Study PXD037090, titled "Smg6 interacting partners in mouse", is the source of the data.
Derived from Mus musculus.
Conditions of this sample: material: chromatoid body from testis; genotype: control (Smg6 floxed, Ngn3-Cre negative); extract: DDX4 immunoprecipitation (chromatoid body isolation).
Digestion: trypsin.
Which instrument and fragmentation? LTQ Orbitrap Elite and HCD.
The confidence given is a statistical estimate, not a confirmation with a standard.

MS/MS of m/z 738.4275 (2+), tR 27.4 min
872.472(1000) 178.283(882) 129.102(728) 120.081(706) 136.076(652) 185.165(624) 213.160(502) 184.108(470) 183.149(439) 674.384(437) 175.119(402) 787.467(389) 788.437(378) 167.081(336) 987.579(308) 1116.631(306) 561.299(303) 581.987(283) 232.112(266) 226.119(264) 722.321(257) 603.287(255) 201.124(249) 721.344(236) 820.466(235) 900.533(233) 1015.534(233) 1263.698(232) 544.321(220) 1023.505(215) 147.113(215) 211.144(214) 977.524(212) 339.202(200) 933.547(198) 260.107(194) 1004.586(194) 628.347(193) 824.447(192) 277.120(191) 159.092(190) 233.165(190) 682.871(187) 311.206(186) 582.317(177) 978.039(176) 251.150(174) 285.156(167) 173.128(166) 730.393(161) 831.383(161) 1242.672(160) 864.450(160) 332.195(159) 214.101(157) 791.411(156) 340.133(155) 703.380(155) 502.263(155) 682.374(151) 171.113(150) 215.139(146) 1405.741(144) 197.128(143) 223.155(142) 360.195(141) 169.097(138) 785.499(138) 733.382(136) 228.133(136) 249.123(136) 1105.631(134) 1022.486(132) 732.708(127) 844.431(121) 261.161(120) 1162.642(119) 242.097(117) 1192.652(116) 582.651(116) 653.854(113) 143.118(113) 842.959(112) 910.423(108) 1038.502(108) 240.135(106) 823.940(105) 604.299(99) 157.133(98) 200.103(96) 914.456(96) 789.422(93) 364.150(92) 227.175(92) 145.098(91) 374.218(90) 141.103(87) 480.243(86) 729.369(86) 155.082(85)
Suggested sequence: VLFESLLLTQGGAK
Match probability: 0.99
Matched intensity: 24% | Protein match: Dynein axonemal heavy chain 12 (Dnah12, Q3V0Q1) | Protein's organism: Mus musculus | Neutral mass: 1474.840 Da | Order not fixed by the main ion series: V1-L2, S5-L6, T9-Q10, G11-A13
Peak identities: 120.081: F immonium, 129.102: y1-H2O+, 147.113: y1+, 185.165: a2+, 201.124: y2-NH3+, 213.160: b2+, 332.195: y4+, 364.150: int. FES, 561.299: y6+, 674.384: y7+, 787.467: y8+, 987.579: y10+, 1116.631: y11+, 1263.698: y12+